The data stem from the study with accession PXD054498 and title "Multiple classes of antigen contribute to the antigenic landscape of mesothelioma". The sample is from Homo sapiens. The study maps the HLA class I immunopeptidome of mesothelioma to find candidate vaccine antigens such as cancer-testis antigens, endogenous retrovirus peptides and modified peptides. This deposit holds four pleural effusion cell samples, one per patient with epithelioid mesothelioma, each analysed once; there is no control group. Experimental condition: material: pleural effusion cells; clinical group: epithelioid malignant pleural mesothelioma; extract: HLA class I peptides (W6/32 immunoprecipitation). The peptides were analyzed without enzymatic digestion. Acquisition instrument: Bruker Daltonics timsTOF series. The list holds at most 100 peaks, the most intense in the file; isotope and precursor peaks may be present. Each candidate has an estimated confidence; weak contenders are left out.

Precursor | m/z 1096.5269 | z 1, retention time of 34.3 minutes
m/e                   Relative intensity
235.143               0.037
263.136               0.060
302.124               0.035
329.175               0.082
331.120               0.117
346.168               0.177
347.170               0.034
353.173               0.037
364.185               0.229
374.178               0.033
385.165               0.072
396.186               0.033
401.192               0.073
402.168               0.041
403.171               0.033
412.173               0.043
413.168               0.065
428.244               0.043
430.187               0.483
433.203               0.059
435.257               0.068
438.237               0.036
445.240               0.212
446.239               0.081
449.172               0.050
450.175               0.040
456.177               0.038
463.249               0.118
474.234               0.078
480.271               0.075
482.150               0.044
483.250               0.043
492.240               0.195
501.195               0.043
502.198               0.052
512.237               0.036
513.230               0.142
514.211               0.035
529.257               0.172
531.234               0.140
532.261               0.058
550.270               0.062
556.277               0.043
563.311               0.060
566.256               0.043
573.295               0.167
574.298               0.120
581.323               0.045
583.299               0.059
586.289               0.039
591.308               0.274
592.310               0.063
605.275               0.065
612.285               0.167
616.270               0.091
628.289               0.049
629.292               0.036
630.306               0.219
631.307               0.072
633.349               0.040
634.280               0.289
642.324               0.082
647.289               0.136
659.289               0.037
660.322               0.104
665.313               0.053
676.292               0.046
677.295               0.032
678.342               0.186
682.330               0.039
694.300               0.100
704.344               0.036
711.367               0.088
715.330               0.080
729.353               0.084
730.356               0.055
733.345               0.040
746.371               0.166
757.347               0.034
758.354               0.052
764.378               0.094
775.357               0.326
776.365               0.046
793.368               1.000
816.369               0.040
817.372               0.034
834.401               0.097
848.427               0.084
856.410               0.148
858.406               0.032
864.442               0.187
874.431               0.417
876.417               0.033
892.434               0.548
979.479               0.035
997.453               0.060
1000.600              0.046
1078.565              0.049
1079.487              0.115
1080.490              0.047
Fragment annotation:
a2 235.143
b2 263.136
int TVQ 329.175
int QSD 331.120
b3 364.185
int VQSD 430.187
a4 435.257
b4-H2O 445.240
b4-H2O iso1 446.239
b4 463.249
int YTVQ 492.240
a5 563.311
b5-H2O 573.295
b5-H2O iso1 574.298
b5 591.308
b5 iso1 592.310
y5-H2O 616.270
y5 634.280
b6-H2O 660.322
b6 678.342
y6-H2O 715.330
y6 733.345
b7-H2O 775.357
b7-H2O iso1 776.365
b7 793.368
y7-H2O 816.369
y7-H2O iso1 817.372
y7 834.401
a8 864.442
b8-H2O 874.431
b8 892.434
y8 997.453
p-NH3 1079.487
p-NH3 iso1 1080.490
Suggested sequence: VYTVQSDVW (near certain, 99%)
Formula: C51H73N11O16
Calculated monoisotopic mass: 1095.5237 Da
Bond coverage: 8 of 8
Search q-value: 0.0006
Protein match: Macrophage colony-stimulating factor 1 receptor (CSF1R, P07333)
Position in protein: 831-839
Protein's organism: Homo sapiens
Residues the ladder does not order: none